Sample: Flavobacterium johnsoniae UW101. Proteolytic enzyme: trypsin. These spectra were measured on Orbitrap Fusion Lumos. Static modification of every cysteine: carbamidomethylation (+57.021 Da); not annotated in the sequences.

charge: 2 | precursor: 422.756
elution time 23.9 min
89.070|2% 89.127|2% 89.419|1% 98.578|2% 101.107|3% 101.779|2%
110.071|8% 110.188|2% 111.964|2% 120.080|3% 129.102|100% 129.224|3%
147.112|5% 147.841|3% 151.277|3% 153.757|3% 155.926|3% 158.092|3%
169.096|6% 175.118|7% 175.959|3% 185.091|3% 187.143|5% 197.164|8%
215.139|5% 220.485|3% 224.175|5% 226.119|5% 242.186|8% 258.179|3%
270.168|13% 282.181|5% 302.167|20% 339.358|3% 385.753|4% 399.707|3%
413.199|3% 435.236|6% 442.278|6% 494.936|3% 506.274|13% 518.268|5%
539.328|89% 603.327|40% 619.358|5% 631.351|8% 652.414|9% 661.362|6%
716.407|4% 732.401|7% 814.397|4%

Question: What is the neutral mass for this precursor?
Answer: With 1.00728 as the proton mass, (m/z − 1.00728) × 2 = 843.497 Da.

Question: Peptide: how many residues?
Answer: Number of residues: 7.

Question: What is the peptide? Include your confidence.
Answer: KLPALM[+15.9949]R (99%)

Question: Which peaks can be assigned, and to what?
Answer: y5-CH4SO at 539.328 | y5 at 603.327 | y5++ at 302.167 | y5-CH4SO++ at 270.168 | y4 at 506.274 | y6-CH4SO at 652.414 | b2 at 242.186 | y1 at 175.118 | y4-CH4SO at 442.278 | y3 at 435.236 | b2-H2O at 224.175 | LPA internal at 282.181 | y6 at 716.407 | a1 at 101.107 | y1-NH3 at 158.092

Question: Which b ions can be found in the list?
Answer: b2.

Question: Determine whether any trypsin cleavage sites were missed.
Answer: The count is 1, after K1.

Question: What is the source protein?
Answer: Polysaccharide biosynthesis protein CapD (Fjoh_0328, A5FN62), residues 184 to 190.

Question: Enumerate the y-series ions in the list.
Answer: y1, y3, y4, y5 and y6.